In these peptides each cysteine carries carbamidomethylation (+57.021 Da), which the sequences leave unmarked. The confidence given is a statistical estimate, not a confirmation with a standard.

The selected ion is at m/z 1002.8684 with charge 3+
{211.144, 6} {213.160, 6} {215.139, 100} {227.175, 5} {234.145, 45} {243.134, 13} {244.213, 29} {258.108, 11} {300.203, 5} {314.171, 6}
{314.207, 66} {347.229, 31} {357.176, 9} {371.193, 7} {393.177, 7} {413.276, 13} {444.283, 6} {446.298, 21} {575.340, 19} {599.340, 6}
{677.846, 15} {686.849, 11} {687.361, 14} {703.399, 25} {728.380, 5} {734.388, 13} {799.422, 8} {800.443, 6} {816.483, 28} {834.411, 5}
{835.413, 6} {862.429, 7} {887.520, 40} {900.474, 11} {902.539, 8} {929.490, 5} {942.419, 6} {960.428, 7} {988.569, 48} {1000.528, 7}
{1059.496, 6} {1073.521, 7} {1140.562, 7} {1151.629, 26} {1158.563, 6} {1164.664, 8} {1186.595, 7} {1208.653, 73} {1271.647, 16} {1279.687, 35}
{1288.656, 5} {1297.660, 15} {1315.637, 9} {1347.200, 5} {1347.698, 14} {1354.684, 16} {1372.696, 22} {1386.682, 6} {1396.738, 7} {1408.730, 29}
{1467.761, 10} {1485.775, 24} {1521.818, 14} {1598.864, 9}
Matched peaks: y2+ = 234.145, y3+ = 347.229, y4+ = 446.298, y5+ = 575.340, y6+ = 703.399, y7+ = 816.483, y8+ = 887.520, y9+ = 988.569, y10+ = 1151.629, y11+ = 1208.653, y12+ = 1279.687, y13+ = 1408.730, y14+ = 1521.818, y25++ = 1297.660, y26++ = 1347.200, y27++ = 1396.738, b2+ = 215.139, b3+ = 314.207, b4+ = 413.276, b6+ = 599.340, b7+ = 728.380, b8+ = 799.422, b9+ = 900.474, b13+ = 1271.647, b14+ = 1372.696, b14++ = 686.849, b15+ = 1485.775, b16+ = 1598.864, y25-H2O++ = 1288.656, b14-H2O+ = 1354.684, b14-H2O++ = 677.846, b15-H2O+ = 1467.761, b15-H2O++ = 734.388, int. IV = 213.160, int. II = 227.175, int. IE = 243.134, int. QE = 258.108, int. IEA = 314.171, int. QEV = 357.176, int. LQE = 371.193, int. AGYT = 393.177, y26++ iso1 = 1347.698
Suggested sequence: TIVVGEEATGDKATIIEAGYTALQEVISK [99%]
Mods: none
Elemental formula: C132H220N32O47
Calculated mass: 3005.5809 Da
Share of listed intensity explained: 84%
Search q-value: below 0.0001
Protein match: Peptidase, putative (EHI_175020, C4LZM7)
Organism: Entamoeba histolytica
Precursor neutral mass: 3005.583 Da
Residues whose order the peaks leave open: T1-I2, G5-E6, G10-A13, S28-K29

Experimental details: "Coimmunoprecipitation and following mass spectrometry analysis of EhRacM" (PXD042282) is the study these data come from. The sample was sourced from Entamoeba histolytica HM-1:IMSS. Experimental condition: strain: HM-1:IMSS; material: trophozoites; genotype: empty vector (pEhEx-HA mock); treatment: DSP crosslinking; medium: BIS medium; extract: anti-HA co-immunoprecipitation eluate. Protein digestion was performed with trypsin. Measured on Orbitrap Fusion Lumos.